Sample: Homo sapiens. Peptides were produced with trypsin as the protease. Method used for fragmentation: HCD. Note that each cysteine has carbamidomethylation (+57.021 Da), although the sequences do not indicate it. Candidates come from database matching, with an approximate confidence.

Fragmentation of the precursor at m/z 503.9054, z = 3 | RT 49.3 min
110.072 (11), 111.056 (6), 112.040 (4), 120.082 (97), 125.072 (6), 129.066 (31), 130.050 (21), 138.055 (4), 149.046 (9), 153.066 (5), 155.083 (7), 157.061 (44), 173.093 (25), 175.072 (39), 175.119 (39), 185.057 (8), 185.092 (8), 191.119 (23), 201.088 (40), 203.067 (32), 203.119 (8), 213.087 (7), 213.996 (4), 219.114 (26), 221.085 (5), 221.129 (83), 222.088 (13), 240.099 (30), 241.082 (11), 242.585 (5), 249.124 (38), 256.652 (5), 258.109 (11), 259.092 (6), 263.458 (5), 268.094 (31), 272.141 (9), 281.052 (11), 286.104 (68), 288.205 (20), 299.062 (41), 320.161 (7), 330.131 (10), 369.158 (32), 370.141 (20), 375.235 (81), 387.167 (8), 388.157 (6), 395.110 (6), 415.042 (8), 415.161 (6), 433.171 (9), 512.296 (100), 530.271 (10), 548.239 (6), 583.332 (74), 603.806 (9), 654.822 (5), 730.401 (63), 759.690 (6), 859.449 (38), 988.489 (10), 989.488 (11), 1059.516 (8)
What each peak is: 175.12 is y(1) +R | 288.21 is y(2) +I | 375.24 is y(3) +S | 512.30 is y(4) +H | 256.65 is y(4)²⁺ | 583.33 is y(5) +A | 730.40 is y(6) +F | 859.45 is y(7) +E | 988.49 is y(8) +E | 1059.52 is y(9) +A | 530.27 is y(9)²⁺ | 603.81 is y(10)²⁺ +F | 203.07 is b(2) +N(deam)S | 185.06 is b(2)-H2O | 286.10 is b(3)-H2O | 433.17 is b(4)-H2O | 175.07 is a(2) | 173.09 is int. AE-CO | 191.12 is int. FA-CO | 201.09 is int. AE | 219.11 is int. FA | 221.13 is int. TF-CO | 241.08 is int. EE-H2O | 249.12 is int. TF | 259.09 is int. EE | 320.16 is int. TFA | 330.13 is int. AEE | 110.07 is imm(H) | 120.08 is imm(F) | 989.49 is y(8) iso1
ID: N(deam)STFAEEFAHSIR, almost certain, 99%
Elemental formula: C66H96N18O23; Theoretical neutral mass: 1508.6896 Da; Intensity explained: 70%; Bond coverage: 11 of 12